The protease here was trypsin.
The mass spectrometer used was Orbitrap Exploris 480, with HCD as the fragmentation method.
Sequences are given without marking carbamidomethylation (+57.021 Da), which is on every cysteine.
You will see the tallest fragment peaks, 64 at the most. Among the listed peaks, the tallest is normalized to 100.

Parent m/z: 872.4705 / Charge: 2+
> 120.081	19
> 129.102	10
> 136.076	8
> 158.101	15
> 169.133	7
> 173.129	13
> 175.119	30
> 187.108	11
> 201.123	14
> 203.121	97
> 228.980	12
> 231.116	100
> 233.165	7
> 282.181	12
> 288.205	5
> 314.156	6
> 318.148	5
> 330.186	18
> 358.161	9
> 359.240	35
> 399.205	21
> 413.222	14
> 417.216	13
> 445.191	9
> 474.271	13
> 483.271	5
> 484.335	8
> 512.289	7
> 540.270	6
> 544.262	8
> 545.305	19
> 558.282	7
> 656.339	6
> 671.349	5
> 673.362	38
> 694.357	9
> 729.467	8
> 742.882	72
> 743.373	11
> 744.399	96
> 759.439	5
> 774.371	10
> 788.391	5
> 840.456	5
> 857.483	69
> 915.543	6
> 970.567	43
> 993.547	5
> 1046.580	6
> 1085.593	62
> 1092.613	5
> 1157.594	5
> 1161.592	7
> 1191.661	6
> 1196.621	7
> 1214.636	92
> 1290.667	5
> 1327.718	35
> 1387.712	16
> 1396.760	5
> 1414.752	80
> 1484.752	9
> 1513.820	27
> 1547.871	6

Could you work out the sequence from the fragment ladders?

At charge 2+, a precursor m/z of 872.4705 gives a neutral mass of 1742.926 Da.

y fragments, read from the C-terminus, starting with one water and one proton (19.018):
y1 175.119: +156.101 = R
y2 288.205: +113.086 = L/I
y3 359.240: +71.035 = A
y4 474.271: +115.031 = D
y5 545.305: +71.034 = A
y6 673.362: +128.057 = Q
y7 744.399: +71.037 = A
y8 857.483: +113.084 = L/I
y9 970.567: +113.084 = L/I
y10 1085.593: +115.026 = D
y11 1214.636: +129.043 = E
y12 1327.718: +113.082 = L/I
y13 1414.752: +87.034 = S
y14 1513.820: +99.068 = V
Taking the last y ion from MH+ leaves 230.11 = a gap consistent with M + V

b ladder (N-terminus first), start = proton (1.007):
b2 231.116: +230.109 = a gap consistent with E + T, or M + V
b3 330.186: +99.070 = V
b4 417.216: +87.030 = S
b? 774.371: +357.155 = unidentified residues

That gives <230.109>VSLEDLLAQADALR; these steps do not settle the rest. Read L as L or I.

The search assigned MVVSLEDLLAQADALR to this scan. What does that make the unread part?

MV weighs 230.109, for the gap of 230.109.
Whole peptide: calculated 1742.924 Da, measured 1742.926.

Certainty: confident, 99%
Fragment ions:
  175.119 y1 +R
  288.205 y2 +L
  359.240 y3 +A
  474.271 y4 +D
  545.305 y5 +A
  673.362 y6 +Q
  744.399 y7 +A
  857.483 y8 +L
  970.567 y9 +L
  1085.593 y10 +D
  1214.636 y11 +E
  1327.718 y12 +L
  1414.752 y13 +S
  1513.820 y14 +V
  231.116 b2 +MV
  330.186 b3 +V
  417.216 b4 +S
  774.371 b7 +LED
  656.339 y6-NH3
  840.456 y8-NH3
  1196.621 y11-H2O
  399.205 b4-H2O
  512.289 b5-H2O
  203.121 a2
  173.129 int(SL-CO)
  187.108 int(VS)
  201.123 int(SL)
  358.161 int(LED)
  445.191 int(SLED)